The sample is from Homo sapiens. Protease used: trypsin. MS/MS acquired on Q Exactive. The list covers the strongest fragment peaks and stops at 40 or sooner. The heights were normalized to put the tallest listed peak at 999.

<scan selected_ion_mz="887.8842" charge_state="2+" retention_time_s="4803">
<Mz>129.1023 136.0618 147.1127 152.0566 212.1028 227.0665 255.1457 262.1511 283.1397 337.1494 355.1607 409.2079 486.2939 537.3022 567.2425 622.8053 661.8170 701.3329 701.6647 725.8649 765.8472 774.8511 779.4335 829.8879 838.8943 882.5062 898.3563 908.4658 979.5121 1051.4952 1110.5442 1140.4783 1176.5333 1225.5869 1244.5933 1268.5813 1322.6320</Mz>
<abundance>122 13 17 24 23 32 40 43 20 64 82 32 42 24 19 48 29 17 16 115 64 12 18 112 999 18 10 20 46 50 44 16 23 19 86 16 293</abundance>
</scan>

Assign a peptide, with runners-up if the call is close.
[+42.0106]-S[+79.9663]DKPDMAEIEKFDK 99%

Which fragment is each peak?
y1-H2O: 129.10
y1: 147.11
b2-H3PO4: 227.07
b3-H3PO4: 355.16
y3: 409.21
y4: 537.30
b5-H3PO4: 567.24
y11 2+: 661.82
y12 2+: 725.86
b13-H3PO4 2+: 765.85
y6: 779.43
precursor-H3PO4 2+: 838.89
b8-H3PO4: 898.36
y7: 908.47
y8: 979.51
y9: 1110.54
b10-H3PO4: 1140.48
y10: 1225.59
b11-H3PO4: 1268.58
y11: 1322.63

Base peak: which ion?
m/z 838.8943 is labelled precursor-H3PO4 2+, which refers to the whole peptide after loss of phosphoric acid.

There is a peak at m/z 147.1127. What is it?
The peak at m/z 147.1127 comes from y1, that is, the last residue (K), charge 1+.